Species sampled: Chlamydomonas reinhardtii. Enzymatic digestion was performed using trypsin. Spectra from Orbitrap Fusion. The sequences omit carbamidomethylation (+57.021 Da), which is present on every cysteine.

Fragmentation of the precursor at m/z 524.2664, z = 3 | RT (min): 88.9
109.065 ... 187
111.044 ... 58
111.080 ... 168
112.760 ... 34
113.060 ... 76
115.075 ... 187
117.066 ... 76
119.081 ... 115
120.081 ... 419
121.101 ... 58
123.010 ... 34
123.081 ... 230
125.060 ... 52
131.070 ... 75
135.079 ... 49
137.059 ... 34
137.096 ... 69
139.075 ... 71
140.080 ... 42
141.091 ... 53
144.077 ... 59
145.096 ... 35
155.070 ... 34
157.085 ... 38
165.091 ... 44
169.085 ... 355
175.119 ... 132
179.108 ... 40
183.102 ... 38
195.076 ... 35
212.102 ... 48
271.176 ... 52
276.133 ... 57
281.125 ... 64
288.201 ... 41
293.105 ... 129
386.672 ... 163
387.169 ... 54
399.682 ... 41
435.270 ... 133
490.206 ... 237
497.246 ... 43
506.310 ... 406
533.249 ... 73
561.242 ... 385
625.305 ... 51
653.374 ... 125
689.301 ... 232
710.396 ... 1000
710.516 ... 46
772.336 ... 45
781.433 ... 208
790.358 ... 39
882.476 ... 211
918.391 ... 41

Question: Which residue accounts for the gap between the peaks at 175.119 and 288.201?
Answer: The interval measures 113.082 and matches leucine or isoleucine (L/I), residue mass 113.084.

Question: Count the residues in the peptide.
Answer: Residues: 14.

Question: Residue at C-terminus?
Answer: Arginine [R].

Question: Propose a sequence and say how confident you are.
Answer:
1. M(+15.99)RDAAQTAGFAFLR	secure, 99%

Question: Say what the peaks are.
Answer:
120.081	F immonium
175.119	y1
271.176	y2-NH3
276.133	int(AGF)
281.125	b5^2
288.201	y2
386.672	b7-H2O^2
387.169	b7-NH3^2
435.270	y3
490.206	b4
497.246	b5-CH4SO
506.310	y4
533.249	b10^2
561.242	b5
625.305	b6-CH4SO
653.374	y5
689.301	b6
710.396	y6
772.336	b7-H2O
781.433	y7
790.358	b7
882.476	y8

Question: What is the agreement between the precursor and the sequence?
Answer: By calculation the m/z is 524.2647, which means an error of +3.3 ppm.

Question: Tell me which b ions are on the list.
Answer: b4, b5, b6, b7 and b10.

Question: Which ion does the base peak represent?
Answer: Ion y6 is the peak at m/z 710.396: the last 6 residues (GFAFLR), charge 1+.

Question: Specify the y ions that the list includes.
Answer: y1, y2, y3, y4, y5, y6, y7 and y8.